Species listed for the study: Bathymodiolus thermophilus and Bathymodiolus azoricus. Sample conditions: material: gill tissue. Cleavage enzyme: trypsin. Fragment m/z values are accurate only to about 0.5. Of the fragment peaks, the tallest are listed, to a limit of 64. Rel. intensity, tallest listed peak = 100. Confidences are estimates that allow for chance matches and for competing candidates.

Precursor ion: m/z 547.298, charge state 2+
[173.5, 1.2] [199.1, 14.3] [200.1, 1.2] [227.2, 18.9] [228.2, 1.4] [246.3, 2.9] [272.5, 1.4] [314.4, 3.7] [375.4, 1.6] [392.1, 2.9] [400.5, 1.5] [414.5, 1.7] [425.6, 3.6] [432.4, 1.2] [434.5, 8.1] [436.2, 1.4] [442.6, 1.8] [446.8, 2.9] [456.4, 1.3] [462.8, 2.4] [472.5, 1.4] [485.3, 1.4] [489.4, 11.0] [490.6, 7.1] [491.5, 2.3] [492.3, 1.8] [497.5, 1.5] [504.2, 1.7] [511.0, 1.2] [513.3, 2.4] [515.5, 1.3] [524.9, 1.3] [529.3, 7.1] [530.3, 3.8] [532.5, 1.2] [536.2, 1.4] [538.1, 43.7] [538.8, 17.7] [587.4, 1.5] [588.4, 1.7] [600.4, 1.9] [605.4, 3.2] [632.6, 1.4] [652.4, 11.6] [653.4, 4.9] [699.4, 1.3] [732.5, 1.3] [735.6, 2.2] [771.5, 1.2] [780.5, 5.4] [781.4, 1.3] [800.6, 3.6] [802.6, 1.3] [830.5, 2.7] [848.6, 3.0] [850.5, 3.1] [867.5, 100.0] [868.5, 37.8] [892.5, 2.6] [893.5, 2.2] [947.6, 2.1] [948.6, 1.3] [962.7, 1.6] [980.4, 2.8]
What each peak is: 199.1 [a2]; 227.2 [b2]; 246.3 [y2]; 314.4 [b3]; 434.5 [y8++]; 489.4 [y5]; 538.1 [precursor-H2O++]; 605.4 [b5]; 652.4 [y6]; 653.4 [y6 isotope]; 780.5 [y7]; 781.4 [y7 isotope]; 830.5 [b8-H2O]; 848.6 [b8]; 850.5 [y8-NH3]; 867.5 [y8]; 868.5 [y8 isotope]; 947.6 [b9]; 948.6 [b9 isotope]; 980.4 [y9]
Possible identities:
1. IISQYGGEVK (confidence 99%)
Chemical formula: C49H80N12O16
Calculated monoisotopic mass: 1092.5815 Da
Matched intensity: 73%
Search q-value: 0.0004
Neutral mass: 1092.581 Da
Residues the ladder does not order: G6-E8